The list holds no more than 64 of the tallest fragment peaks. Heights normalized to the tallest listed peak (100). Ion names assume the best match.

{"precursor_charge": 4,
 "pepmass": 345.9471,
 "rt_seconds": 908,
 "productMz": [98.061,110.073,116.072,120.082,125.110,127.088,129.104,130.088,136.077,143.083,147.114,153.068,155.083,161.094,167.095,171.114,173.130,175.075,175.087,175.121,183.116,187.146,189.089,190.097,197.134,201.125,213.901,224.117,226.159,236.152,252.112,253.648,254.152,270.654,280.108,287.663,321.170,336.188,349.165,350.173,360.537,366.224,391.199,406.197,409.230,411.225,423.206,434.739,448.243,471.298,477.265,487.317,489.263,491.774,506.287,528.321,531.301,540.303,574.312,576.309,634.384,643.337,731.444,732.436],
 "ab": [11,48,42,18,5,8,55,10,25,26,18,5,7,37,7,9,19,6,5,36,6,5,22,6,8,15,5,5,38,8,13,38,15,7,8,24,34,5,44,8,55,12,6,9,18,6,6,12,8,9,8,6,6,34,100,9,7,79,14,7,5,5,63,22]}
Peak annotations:
175.121  y1
409.230  y3
506.287  y4
253.648  y4²⁺
634.384  y5
731.444  y6
366.224  y6²⁺
491.774  y9²⁺
540.303  y10²⁺
360.537  y10³⁺
270.654  y10⁴⁺
201.125  b2
489.263  y4-NH3
183.116  b2-H2O
173.130  a2
127.088  int(PG-CO)
155.083  int(PG)
161.094  int(ST-CO)
189.089  int(ST)
226.159  int(PK)
252.112  int(GGH)
349.165  int(PGGH)
574.312  int(PGGHPK)
110.073  imm H
First choice: LSTPGGHPKPPHR
P(correct): 0.99
Formula: C61H97N21O16 | Theoretical neutral mass: 1379.7422 Da | Precursor error: +12.3 ppm | Backbone bonds with an ion: 8 of 12 | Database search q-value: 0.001 | Measured neutral mass: 1379.759 Da | Cleavage: one end was not made by the enzyme | Stretches of unproven order: L1-S2, G5-H7, P11-H12

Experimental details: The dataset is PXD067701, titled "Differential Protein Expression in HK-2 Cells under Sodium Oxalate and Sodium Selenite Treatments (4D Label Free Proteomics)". The sample analysed here came from Homo sapiens. Recorded for this sample: strain: HK-2; material: cells. For digestion, trypsin was used. Spectra were acquired by HCD fragmentation; the instrument was Q Exactive.